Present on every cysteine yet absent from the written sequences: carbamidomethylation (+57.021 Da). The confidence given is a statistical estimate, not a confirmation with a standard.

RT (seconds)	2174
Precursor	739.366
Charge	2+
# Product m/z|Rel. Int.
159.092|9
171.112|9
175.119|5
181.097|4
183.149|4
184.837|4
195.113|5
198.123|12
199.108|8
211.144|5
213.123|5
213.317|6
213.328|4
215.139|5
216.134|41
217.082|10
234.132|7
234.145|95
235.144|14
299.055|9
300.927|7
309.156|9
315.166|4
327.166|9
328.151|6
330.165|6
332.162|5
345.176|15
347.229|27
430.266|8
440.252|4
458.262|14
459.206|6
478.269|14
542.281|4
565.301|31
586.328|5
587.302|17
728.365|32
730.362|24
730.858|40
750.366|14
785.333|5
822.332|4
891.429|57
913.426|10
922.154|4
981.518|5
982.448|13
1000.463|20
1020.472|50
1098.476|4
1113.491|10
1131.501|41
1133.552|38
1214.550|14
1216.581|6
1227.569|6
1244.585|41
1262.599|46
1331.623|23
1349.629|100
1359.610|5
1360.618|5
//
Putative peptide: KSELEYYSMLSK 99%
Modified residues: none
Formula: C66H104N14O22S
Monoisotopic mass: 1476.7170 Da
Intensity explained: 83%
Cleavages seen: 11 of 11
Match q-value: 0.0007
Order not fixed by the main ion series: none
Marked peaks: 198.123 [b2-H2O] | 199.108 [b2-NH3] | 216.134 [b2] | 217.082 [SE internal] | 234.145 [y2] | 327.166 [b3-H2O] | 328.151 [b3-NH3] | 330.165 [SEL internal] | 332.162 [SML internal] | 345.176 [b3] | 347.229 [y3] | 430.266 [a4] | 440.252 [b4-H2O] | 458.262 [b4] | 459.206 [SELE internal] | 478.269 [y4] | 565.301 [y5] | 587.302 [b5] | 728.365 [y6] | 730.362 [precursor-H2O 2+] | 730.858 [precursor-NH3 2+] | 750.366 [b6] | 891.429 [y7] | 913.426 [b7] | 982.448 [b8-H2O] | 1000.463 [b8] | 1020.472 [y8] | 1113.491 [b9-H2O] | 1131.501 [b9] | 1133.552 [y9] | 1227.569 [b10-NH3] | 1244.585 [b10] | 1262.599 [y10] | 1331.623 [b11] | 1349.629 [y11]

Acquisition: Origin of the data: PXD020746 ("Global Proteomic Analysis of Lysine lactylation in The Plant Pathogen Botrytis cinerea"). Recorded for this sample: organism: Botrytis cinerea; strain: B05.10; material: mycelium; genotype: wild type; medium: YEPD; extract: anti-lactyllysine enriched tryptic peptides. Proteolytic enzyme: trypsin. Instrument: Q Exactive HF; fragmentation: HCD.